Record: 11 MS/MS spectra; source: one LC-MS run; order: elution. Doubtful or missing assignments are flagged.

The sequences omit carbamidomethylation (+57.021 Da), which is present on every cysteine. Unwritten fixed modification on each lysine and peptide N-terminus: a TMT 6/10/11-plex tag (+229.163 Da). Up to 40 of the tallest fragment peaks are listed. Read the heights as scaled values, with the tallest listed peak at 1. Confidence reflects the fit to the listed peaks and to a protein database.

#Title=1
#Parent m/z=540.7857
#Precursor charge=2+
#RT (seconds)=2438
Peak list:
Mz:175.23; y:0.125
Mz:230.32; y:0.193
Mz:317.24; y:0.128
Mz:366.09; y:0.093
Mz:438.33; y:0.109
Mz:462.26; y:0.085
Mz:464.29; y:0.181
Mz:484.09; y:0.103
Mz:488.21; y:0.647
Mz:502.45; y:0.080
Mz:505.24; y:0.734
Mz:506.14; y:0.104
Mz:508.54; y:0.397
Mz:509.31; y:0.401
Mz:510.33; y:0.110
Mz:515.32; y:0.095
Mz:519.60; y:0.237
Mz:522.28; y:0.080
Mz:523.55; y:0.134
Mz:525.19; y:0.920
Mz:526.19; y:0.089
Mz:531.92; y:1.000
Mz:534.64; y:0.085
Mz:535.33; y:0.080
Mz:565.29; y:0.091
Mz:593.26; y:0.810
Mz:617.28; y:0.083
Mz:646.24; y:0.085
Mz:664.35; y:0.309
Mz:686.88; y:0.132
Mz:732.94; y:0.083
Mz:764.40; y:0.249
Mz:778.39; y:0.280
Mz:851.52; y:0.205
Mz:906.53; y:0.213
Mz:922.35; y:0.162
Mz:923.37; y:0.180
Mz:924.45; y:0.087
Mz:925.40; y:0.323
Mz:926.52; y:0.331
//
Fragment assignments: y1 (175.23) | b2 (464.29) | y4 (488.21) | prec-H2O++ (531.92) | a3 (565.29) | b3 (593.26) | y5 (617.28) | b5 (778.39) | b6 (906.53)
Possible identities:
1. YAEGQQR, probability 0.35

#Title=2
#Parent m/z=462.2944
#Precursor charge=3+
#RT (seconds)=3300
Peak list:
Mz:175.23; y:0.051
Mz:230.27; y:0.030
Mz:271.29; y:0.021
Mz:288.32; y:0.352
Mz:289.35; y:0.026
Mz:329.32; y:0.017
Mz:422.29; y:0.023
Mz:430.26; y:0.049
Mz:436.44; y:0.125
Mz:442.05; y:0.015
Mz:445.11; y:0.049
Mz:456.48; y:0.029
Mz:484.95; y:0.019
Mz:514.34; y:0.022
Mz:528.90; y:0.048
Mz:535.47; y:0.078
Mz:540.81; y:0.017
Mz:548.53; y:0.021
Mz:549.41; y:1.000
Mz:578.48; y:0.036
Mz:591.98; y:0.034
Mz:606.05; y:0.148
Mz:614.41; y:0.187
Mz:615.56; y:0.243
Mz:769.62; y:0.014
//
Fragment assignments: y1 (175.23) | y2-NH3 (271.29) | y2 (288.32) | b1 (329.32) | y5++ or b4++ (436.44) | prec-H2O+++ (456.48) | y7++ (528.90) | b6++ (549.41) | b7++ (606.05)
Possible identities:
1. VANKPEIR, probability 0.90
Modified residues: only the fixed ones; Formula: C56[13C]8H111N15[15N]2O16; Intensity explained: 67%; Backbone bonds with an ion: 3 of 7; Protein's organism: Paratrimastix pyriformis

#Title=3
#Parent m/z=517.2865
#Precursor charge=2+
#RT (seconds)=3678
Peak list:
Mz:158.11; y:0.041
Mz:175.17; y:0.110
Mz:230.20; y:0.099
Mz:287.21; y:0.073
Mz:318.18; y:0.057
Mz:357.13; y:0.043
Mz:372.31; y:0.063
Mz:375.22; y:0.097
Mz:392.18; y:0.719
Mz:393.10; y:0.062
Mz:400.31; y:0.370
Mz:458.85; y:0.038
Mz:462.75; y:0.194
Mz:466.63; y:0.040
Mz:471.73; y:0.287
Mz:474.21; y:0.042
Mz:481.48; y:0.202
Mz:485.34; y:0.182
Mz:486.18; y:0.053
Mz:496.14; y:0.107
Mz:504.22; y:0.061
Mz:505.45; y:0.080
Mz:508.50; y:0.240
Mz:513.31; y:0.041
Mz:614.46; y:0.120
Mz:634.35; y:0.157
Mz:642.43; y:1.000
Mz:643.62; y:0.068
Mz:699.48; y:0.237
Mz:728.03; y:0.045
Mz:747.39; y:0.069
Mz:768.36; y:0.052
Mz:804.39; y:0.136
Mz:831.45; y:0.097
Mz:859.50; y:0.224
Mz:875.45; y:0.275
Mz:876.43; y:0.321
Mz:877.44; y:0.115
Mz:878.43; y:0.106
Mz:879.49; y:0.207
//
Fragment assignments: y1-NH3 (158.11) | y1 (175.17) | b1 (287.21) | y2-NH3 (318.18) | a2 (372.31) | y3-NH3 (375.22) | y3 (392.18) | y3 isotope (393.10) | b2 (400.31) | a3 (485.34) | y4-NH3 (504.22) | prec-H2O++ (508.50) | b3 (513.31) | a4 (614.46) | y5 (634.35) | b4 (642.43) | b4 isotope (643.62) | b5 (699.48) | y6 (747.39) | a6 (831.45) | b6 (859.50)
Possible identities:
1. GLLEGCR, probability 0.90
Modified residues: only the fixed ones; Formula: C40[13C]4H77N12[15N]O13S; Intensity explained: 63%; Backbone bonds with an ion: 6 of 6; Protein's organism: Paratrimastix pyriformis

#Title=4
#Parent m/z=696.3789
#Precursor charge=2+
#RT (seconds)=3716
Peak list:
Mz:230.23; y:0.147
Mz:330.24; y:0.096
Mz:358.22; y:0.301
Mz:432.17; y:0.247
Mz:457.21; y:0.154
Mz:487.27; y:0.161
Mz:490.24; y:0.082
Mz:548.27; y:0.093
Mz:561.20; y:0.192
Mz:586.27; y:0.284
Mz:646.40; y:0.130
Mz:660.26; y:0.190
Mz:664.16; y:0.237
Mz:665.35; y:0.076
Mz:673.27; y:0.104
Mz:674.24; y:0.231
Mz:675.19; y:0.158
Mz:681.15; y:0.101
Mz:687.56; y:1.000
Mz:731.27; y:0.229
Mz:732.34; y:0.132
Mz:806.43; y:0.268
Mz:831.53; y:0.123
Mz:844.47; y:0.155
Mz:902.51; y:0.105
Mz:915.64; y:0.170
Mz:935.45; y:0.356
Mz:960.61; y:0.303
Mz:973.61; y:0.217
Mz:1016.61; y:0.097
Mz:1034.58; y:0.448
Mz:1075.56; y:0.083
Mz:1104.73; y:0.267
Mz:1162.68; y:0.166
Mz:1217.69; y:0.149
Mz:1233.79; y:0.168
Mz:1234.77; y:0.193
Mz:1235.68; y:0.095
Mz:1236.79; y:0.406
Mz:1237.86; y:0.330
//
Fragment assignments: a1 (330.24) | b1 (358.22) | b2 (457.21) | y4 (490.24) | b3 (586.27) | b4 (673.27) | prec-H2O++ (687.56) | y7 (806.43) | b6 (902.51) | y8 (935.45) | b7 (973.61) | y9-H2O (1016.61) | y9 (1034.58) | b8 (1104.73) | b9 (1217.69)
Possible identities:
1. QVESTQAMIR, probability 0.99
Modified residues: only the fixed ones; Formula: C55[13C]4H103N16[15N]O19S; Intensity explained: 47%; Backbone bonds with an ion: 8 of 9; Protein's organism: Paratrimastix pyriformis

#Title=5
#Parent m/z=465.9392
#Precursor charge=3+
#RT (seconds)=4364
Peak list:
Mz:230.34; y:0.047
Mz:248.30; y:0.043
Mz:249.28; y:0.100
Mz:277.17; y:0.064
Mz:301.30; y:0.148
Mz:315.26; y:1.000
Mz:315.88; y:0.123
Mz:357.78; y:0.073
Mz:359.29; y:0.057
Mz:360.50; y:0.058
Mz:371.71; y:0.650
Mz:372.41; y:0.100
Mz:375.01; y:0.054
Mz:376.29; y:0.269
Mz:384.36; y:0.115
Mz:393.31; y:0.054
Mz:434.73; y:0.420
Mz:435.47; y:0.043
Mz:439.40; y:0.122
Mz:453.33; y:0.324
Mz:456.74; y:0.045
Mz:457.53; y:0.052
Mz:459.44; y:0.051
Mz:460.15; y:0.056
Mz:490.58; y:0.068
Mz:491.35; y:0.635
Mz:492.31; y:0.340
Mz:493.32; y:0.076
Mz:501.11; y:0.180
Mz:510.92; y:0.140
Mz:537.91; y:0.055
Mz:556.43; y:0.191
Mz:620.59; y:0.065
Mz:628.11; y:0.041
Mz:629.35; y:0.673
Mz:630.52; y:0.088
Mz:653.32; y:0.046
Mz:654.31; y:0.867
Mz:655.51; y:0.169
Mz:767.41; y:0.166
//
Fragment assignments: b3++ (315.26) | y1-NH3 (359.29) | b4++ (371.71) | y1 (376.29) | y4++ (384.36) | b1 (393.31) | y2 (491.35) | b6++ (510.92) | b3 (629.35) | b3 isotope (630.52) | y3 (654.31) | y4 (767.41)
Possible identities:
1. YVHLYDK, probability 0.90
Modified residues: only the fixed ones; Formula: C61[13C]8H104N12[15N]2O16; Intensity explained: 60%; Backbone bonds with an ion: 5 of 6; Protein's organism: Paratrimastix pyriformis

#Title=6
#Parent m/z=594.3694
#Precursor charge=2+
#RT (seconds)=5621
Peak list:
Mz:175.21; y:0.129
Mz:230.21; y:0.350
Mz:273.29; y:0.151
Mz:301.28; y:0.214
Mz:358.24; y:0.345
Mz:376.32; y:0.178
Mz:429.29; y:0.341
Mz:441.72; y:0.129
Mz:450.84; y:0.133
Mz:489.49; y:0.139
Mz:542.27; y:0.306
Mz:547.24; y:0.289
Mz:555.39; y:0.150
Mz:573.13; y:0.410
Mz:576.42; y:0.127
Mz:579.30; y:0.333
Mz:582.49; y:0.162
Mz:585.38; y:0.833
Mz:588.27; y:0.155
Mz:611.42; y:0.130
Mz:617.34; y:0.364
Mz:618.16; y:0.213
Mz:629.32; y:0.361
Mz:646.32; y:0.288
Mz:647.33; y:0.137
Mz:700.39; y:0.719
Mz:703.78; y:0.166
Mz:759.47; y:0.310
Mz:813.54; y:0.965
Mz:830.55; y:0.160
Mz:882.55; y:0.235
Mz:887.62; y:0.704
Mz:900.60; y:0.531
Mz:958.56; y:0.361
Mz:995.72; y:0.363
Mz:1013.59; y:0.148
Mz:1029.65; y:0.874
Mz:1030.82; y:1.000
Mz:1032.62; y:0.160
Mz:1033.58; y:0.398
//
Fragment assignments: y1 (175.21) | b1 (358.24) | b2 (429.29) | b3 (542.27) | prec-H2O++ (585.38) | y6 (646.32) | y6 isotope (647.33) | b5 (700.39) | y7 (759.47) | y8 (830.55) | b7-H2O (882.55) | b7 (900.60) | b8 (1013.59)
Possible identities:
1. QALASSLLR, probability 0.90
Modified residues: only the fixed ones; Formula: C49[13C]4H95N14[15N]O15; Intensity explained: 33%; Backbone bonds with an ion: 6 of 8; Protein's organism: Paratrimastix pyriformis

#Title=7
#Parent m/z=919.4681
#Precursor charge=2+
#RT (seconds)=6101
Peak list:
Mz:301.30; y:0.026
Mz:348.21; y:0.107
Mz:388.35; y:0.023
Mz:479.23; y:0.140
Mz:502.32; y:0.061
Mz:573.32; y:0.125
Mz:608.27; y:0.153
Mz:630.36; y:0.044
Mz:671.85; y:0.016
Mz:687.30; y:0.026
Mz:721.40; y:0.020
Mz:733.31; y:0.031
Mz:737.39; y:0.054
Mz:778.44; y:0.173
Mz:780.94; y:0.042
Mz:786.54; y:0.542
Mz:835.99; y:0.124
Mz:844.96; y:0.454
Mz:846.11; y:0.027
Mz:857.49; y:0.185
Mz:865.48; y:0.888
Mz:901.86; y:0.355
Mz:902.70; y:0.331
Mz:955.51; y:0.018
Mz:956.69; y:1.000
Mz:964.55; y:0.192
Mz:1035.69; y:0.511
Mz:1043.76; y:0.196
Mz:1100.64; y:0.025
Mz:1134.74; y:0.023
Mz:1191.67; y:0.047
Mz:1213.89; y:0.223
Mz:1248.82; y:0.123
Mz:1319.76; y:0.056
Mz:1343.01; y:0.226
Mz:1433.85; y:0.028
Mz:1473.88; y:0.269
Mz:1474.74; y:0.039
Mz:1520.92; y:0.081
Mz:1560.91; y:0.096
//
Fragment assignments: none
Possible identities: no reliable match

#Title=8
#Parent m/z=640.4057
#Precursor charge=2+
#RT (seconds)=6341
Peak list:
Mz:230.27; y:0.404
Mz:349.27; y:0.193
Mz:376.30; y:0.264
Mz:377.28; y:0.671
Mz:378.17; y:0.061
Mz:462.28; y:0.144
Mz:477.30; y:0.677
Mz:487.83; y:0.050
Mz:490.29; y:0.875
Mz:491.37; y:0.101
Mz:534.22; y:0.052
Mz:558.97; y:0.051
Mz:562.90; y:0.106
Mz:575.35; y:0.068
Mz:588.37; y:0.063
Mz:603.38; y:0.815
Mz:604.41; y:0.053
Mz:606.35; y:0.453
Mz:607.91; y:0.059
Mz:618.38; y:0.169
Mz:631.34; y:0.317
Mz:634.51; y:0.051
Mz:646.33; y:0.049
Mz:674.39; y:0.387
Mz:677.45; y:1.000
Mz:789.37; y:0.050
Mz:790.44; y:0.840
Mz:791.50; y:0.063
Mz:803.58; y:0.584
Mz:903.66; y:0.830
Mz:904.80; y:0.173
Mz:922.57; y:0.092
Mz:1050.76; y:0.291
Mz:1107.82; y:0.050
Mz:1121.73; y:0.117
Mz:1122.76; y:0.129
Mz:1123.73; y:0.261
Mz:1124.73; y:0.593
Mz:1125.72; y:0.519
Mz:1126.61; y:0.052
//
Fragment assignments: a1 (349.27) | y1 (376.30) | b1 (377.28) | b1 isotope (378.17) | a2 (462.28) | y2 (477.30) | b2 (490.29) | b2 isotope (491.37) | a3 (575.35) | y3-H2O (588.37) | b3 (603.38) | b3 isotope (604.41) | y3 (606.35) | prec-H2O++ (631.34) | b4 (674.39) | y4 (677.45) | y5 (790.44) | y5 isotope (791.50) | b5 (803.58) | y6 (903.66) | y6 isotope (904.80)
Possible identities:
1. FLLAETK, probability 0.95
Modified residues: only the fixed ones; Formula: C55[13C]8H104N10[15N]2O15; Intensity explained: 73%; Backbone bonds with an ion: 6 of 6; Protein's organism: Paratrimastix pyriformis

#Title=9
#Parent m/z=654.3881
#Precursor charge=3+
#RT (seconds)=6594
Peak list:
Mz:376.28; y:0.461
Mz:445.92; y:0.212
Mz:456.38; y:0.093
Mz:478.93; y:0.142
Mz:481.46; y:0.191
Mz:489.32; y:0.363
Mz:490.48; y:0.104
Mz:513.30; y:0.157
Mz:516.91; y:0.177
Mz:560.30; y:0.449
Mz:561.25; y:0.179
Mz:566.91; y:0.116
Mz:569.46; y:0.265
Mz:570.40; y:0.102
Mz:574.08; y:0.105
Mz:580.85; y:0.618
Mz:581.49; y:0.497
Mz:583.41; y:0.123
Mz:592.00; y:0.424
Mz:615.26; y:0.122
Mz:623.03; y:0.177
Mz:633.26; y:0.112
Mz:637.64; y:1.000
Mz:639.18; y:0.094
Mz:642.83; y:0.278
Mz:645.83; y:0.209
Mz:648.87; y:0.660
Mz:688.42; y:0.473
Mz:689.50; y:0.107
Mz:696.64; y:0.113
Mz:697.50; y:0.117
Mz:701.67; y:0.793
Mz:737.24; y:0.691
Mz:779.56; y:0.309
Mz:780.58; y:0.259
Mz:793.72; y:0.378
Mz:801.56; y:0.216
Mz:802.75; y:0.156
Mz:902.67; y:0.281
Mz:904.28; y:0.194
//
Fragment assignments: y1 (376.28) | b2 (456.38) | y6++ (478.93) | y2 (513.30) | b3 (569.46) | b3 isotope (570.40) | y8++ (592.00) | b5 (779.56) | b12++ (793.72)
Possible identities:
1. LLIPIPEAENEHK, probability 0.80

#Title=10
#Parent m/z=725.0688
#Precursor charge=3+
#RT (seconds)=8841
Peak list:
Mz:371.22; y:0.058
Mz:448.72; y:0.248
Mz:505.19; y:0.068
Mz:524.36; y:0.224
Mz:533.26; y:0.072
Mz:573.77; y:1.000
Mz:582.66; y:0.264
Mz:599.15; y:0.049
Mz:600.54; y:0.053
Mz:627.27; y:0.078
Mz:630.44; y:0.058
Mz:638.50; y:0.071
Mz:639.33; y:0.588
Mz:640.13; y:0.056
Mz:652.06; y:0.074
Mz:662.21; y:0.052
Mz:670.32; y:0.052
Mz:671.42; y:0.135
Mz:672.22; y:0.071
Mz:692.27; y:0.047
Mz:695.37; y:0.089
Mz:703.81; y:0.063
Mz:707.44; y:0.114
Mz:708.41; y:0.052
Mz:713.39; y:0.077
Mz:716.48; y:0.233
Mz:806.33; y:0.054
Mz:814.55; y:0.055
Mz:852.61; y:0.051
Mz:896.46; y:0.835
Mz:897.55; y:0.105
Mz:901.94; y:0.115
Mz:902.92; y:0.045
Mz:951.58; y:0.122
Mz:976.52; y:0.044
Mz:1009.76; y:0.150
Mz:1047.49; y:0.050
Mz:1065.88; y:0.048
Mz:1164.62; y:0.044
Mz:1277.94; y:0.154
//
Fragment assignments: y3 (371.22) | y8++ (448.72) | b8-H2O++ (573.77) | b9-H2O++ (630.44) | b9++ (639.33) | y8 (896.46) | y8 isotope (897.55) | b14++ (901.94) | b15++ (951.58) | y9 (1009.76) | b8 (1164.62) | b9 (1277.94)
Possible identities:
1. LQTNMFTVIPEADIVPR, probability 0.90
Modified residues: only the fixed ones; Formula: C95[13C]4H162N23[15N]O28S; Intensity explained: 60%; Backbone bonds with an ion: 4 of 16; Protein's organism: Paratrimastix pyriformis

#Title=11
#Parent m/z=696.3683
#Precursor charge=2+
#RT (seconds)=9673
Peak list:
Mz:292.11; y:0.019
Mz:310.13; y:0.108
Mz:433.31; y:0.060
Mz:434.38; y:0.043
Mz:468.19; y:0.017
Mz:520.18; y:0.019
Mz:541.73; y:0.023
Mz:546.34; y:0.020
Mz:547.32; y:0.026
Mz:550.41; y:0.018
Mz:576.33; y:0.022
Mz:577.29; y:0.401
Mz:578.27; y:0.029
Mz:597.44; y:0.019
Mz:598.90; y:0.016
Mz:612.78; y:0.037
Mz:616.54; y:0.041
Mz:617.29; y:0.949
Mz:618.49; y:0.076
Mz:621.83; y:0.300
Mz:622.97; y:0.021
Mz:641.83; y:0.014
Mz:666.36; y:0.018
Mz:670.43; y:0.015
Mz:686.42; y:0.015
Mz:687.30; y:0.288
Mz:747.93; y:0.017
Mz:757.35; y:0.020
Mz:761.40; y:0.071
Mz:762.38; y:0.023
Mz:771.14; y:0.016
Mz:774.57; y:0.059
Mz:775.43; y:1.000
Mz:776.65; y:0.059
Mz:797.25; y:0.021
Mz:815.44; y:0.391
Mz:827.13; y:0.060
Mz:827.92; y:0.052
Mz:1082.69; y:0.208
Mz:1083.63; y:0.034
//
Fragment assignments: none
Possible identities: unidentified

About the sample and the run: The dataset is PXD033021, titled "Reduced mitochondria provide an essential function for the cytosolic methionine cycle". Species: Paratrimastix pyriformis. Conditions of this sample: material: cells; tmt channels: differential centrifugation subcellular fractions (LOPIT). Digestion protease: trypsin. MS/MS on Orbitrap Fusion, fragmentation by CID. MS2 resolution: low (0.5 m/z tolerance).